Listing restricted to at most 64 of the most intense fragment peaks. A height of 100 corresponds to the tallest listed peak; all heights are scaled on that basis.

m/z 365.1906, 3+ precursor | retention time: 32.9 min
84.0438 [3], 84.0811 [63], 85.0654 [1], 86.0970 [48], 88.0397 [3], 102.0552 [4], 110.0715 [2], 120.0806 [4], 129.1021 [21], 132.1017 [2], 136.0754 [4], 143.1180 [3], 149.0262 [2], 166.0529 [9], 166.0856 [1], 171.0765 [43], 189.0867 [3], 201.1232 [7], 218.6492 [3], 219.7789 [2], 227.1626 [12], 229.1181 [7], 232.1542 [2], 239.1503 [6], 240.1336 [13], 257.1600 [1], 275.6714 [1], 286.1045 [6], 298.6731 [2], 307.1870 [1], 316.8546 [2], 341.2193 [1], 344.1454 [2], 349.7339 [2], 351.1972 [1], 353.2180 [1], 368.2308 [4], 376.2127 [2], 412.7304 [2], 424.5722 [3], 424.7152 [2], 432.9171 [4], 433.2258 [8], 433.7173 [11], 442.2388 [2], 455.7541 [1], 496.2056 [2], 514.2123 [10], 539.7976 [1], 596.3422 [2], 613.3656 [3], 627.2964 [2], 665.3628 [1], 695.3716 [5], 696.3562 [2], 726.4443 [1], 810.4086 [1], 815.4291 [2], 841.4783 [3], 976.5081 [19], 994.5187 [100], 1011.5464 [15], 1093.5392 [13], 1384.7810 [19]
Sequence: KQKIDLDSM(ox)
Certainty: 0.99
Formula: C45H80N12O17S | Bond coverage: 5 of 8 | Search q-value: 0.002 | Protein: Centromere protein H (CENPH, Q9H3R5) | Location: 181-189 | Protein's organism: Homo sapiens | Measured neutral mass: 1092.550 Da | Stretches of unproven order: K1-Q2, K3-D5
Peak annotations: {"84.0811": "imm. K-17", "86.0970": "imm. L/I", "240.1336": "b2-17", "166.0529": "y1", "239.1503": "b2-18", "120.0806": "b2-18(2+)", "102.0552": "y1-64", "368.2308": "b3-17", "189.0867": "y2-64", "88.0397": "imm. D", "84.0438": "imm. Q-17", "613.3656": "b5", "841.4783": "b7", "412.7304": "b7-17(2+)", "298.6731": "b5-17(2+)", "596.3422": "b5-17", "257.1600": "b2", "455.7541": "b8-18(2+)", "726.4443": "b6", "307.1870": "b5(2+)"}

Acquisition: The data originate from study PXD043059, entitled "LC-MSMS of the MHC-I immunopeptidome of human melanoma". Organism: Homo sapiens. Conditions of this sample: extract: MHC class I immunoprecipitated peptides. Was there a digestion step? No, the peptides were measured without protease treatment. MS instrument: orbitrap.